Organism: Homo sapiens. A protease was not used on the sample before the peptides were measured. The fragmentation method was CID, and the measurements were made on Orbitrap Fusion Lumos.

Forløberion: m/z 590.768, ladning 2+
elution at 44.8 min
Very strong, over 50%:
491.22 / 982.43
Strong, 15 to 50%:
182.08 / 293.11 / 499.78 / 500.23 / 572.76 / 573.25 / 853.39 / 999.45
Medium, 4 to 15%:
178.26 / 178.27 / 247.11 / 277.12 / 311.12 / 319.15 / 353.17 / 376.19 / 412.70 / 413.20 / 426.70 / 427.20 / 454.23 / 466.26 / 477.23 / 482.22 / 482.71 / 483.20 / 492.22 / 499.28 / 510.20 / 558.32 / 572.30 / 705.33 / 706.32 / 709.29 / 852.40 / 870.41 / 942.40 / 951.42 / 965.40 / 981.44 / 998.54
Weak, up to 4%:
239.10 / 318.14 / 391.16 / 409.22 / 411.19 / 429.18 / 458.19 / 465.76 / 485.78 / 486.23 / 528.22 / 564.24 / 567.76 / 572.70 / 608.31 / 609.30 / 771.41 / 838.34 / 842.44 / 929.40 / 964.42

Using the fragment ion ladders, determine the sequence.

The precursor's neutral mass is 1179.521 Da, given m/z 590.768 and charge 2+.

y ladder as read from the C-terminus, with water plus a proton (19.018) as the base:
y1 182.08: +163.06 = Y
y2 311.12: +129.04 = E
y3 458.19: +147.07 = F
y5 709.29: +251.10 = a gap that may be H + N (this step gives no order)
y6 838.34: +129.05 = E
y7 951.42: +113.08 = L/I
From the final y ion to the full peptide (MH+): 229.11 = a gap that may be Q + T (this step gives no order)

b fragments, read from the N-terminus, starting with one proton (1.007):
b? 609.30: +608.29 = a gap (residues unknown)
b? 870.41: +261.11 = a gap that may be F + N (this step gives no order)
b? 999.45: +129.04 = E
Spacing between the final b ion and MH+ minus water: 163.07 = Y

Given the precursor mass, the b ion at 609.30 and the y ion at 709.29 break bonds that are 137.05 apart: H
Given the precursor mass, the b ion at 609.30 and the y ion at 458.19 break bonds that are 114.05 apart: N

Together the steps give <229.11>LEHNFEY, with each open stretch written as its mass. L = Leu or Ile.

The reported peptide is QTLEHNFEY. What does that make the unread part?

QT weighs 229.106, for the gap of 229.11.
The peptide's calculated mass is 1179.520 Da.

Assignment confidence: very strong, 99%
Peak identities: 182.08 (y1); 277.12 (int(FE)); 293.11 (y2-H2O); 311.12 (y2); 353.17 (b6-H2O^2+); 391.16 (int(NFE)); 426.70 (b7-H2O^2+); 427.20 (b7-NH3^2+); 454.23 (b4-H2O); 458.19 (y3); 491.22 (b8-H2O^2+); 500.23 (b8^2+); 528.22 (int(EHNF)); 609.30 (b5); 705.33 (b6-H2O); 706.32 (b6-NH3); 709.29 (y5); 838.34 (y6); 852.40 (b7-H2O); 853.39 (b7-NH3); 870.41 (b7); 951.42 (y7); 981.44 (b8-H2O); 982.43 (b8-NH3); 999.45 (b8)